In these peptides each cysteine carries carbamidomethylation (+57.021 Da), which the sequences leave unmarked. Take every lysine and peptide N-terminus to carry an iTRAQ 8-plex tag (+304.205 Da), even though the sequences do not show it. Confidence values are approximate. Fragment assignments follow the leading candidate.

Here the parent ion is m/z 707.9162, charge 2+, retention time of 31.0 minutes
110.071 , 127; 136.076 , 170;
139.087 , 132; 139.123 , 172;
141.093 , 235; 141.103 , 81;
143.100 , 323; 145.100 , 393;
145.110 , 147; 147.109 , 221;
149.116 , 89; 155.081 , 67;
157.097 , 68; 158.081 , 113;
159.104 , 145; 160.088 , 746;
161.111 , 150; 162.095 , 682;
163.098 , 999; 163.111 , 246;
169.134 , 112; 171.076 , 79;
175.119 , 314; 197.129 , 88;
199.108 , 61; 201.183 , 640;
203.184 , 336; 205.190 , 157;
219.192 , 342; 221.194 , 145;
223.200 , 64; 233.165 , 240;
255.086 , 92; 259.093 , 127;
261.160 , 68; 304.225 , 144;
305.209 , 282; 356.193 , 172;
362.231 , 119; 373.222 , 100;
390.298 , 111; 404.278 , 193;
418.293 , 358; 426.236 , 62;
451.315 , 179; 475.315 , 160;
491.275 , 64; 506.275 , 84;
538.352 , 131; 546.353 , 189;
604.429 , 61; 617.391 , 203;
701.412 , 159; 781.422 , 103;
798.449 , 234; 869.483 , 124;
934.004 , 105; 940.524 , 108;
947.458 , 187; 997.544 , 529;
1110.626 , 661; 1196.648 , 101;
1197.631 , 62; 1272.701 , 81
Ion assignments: {"y_1": 175.119, "y_3-NH3": 356.193, "y_3": 373.222, "a_1": 390.298, "b_1": 418.293, "y_8-H2O++": 426.236, "b_2": 475.315, "b_3": 546.353, "b_4": 617.391, "y_7-NH3": 781.422, "y_7": 798.449, "y_8": 869.483, "y_9": 940.524, "y_10": 997.544}
Proposed sequence: LGAAPVTQPTR, secure
Mods: only the fixed ones; Formula: C55[13C]7H107N18[15N]O18; Mass error: -4.8 ppm; Cleavages seen: 6 of 10; Taxon: Homo sapiens; Precursor neutral mass: 1413.818 Da; Residues the ladder does not order: P5-Q8, P9-T10

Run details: The sample was prepared from Homo sapiens. Recorded for this sample: material: uterosacral ligament connective tissue. Proteolytic enzyme: trypsin. Recorded on Q Exactive.